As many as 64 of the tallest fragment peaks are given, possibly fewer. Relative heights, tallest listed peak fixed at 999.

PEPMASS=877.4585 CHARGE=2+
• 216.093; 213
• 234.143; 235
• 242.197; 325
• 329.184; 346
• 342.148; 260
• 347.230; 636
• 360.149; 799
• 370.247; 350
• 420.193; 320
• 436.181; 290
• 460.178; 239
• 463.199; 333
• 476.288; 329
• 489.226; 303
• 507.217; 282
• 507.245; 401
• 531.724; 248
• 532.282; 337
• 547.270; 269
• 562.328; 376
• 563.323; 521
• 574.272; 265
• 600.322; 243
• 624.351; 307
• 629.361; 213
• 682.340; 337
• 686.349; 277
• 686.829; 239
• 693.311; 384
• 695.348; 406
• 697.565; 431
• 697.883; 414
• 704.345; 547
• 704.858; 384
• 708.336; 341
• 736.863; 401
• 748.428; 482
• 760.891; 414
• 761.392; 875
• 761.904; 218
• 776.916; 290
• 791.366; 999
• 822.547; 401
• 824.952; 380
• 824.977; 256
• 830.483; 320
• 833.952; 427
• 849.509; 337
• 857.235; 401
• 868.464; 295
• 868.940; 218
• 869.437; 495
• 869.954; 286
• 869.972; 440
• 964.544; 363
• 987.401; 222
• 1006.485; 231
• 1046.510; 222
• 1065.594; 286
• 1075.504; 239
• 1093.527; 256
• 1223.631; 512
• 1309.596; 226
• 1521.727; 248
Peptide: SGGSAFGQVKSSVSQIKS
How sure: 99%
Chemical formula: C74H124N22O27 | Calculated monoisotopic mass: 1752.9006 Da | Intensity explained: 41% | Cleavages seen: 11 of 17 | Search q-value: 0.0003 | Neutral mass: 1752.902 Da | Residues the ladder does not order: S4-A5, G7-V9, K10-S11, S14-Q15
Peak assignments: b9 791.366 | b5 360.149 | y3 347.230 | b15++ 704.345 | y7 748.428 | y17++ 833.952 | y13++ 697.883 | b16++ 760.891 | b15-H2O++ 695.348 | b17++ 824.952 | y5 562.328 | internal QIK 370.247 | internal SQI 329.184 | y12++ 624.351 | p-H2O++ 868.464 | y15++ 776.916 | b6 507.217 | b12++ 547.270 | b5-H2O 342.148 | b12 1093.527 | b12-H2O 1075.504 | y2 234.143 | b11 1006.485 | p-NH3++ 868.940

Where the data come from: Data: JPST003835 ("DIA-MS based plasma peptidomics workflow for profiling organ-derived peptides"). The sample was sourced from Mus musculus. Conditions of this sample: material: muscle; extract: endogenous peptide extract. Protease treatment was omitted before the peptides were measured. Acquired on timsTOF HT.